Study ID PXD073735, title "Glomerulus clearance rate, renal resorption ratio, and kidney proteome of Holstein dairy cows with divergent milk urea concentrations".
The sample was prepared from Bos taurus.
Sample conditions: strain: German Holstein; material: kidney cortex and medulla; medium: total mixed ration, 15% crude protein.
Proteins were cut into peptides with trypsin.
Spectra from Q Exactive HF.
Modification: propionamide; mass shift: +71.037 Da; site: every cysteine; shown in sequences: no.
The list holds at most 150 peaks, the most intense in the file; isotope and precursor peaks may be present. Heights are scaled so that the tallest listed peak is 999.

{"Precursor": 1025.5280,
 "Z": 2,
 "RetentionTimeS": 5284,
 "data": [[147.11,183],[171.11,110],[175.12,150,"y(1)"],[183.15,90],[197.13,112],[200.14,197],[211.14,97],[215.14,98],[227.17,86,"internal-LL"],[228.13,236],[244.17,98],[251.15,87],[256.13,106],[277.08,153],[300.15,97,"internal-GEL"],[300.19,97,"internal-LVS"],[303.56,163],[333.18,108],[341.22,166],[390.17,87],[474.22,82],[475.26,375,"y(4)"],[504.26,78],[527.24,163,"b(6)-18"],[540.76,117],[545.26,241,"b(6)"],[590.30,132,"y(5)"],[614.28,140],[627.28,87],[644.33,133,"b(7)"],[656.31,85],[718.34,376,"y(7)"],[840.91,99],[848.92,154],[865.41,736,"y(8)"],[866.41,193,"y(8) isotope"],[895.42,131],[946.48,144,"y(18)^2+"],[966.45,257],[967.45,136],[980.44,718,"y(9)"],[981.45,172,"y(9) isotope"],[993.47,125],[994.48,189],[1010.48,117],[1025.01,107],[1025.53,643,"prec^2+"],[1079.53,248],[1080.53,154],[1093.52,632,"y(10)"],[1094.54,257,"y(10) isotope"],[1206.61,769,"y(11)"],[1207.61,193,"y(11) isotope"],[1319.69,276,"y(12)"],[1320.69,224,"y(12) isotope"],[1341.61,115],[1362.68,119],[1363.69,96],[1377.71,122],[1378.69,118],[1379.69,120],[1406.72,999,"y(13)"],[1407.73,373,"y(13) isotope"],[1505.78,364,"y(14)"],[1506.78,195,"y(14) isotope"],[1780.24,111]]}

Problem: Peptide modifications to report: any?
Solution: No, none to report.

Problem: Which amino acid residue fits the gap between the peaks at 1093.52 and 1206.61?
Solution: The match is leucine or isoleucine (L/I): gap 113.09, residue mass 113.08.

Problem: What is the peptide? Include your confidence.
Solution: ASSGELVSLLLDFGADTQAR - 99%

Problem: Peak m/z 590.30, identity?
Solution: The peak at m/z 590.30 comes from y(5), that is, the last 5 residues (DTQAR), charge 1+.